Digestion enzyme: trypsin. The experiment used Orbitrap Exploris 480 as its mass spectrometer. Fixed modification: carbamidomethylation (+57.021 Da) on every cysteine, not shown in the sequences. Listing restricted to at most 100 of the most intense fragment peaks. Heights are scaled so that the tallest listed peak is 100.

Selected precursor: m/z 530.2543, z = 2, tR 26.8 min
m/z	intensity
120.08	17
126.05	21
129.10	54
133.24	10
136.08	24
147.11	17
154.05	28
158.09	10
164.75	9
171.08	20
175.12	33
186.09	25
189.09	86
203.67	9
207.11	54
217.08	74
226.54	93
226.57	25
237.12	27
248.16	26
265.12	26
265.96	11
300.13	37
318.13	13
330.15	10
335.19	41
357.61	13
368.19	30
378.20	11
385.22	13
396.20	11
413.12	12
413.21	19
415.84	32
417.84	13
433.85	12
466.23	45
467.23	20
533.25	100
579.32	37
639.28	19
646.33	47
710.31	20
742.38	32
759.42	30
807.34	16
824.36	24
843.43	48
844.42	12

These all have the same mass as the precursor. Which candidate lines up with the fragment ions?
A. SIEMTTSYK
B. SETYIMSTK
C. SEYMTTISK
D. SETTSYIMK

Candidate B.

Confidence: 99%
Identified fragments: y1 at 147.11; y2 at 248.16; y3 at 335.19; y4 at 466.23; y5 at 579.32; y6 at 742.38; y7 at 843.43; b2 at 217.08; b3 at 318.13; y1-H2O at 129.10; y7-H2O^2+ at 413.21; a2 at 189.09; TYI internal at 378.20; immonium Y at 136.08
Another precursor seems to contribute: GGGQIIPTCR, 2+, precursor 529.77. Ions: y1 at 175.12; b4 at 300.13; y4 at 533.25; y5 at 646.33; y6 at 759.42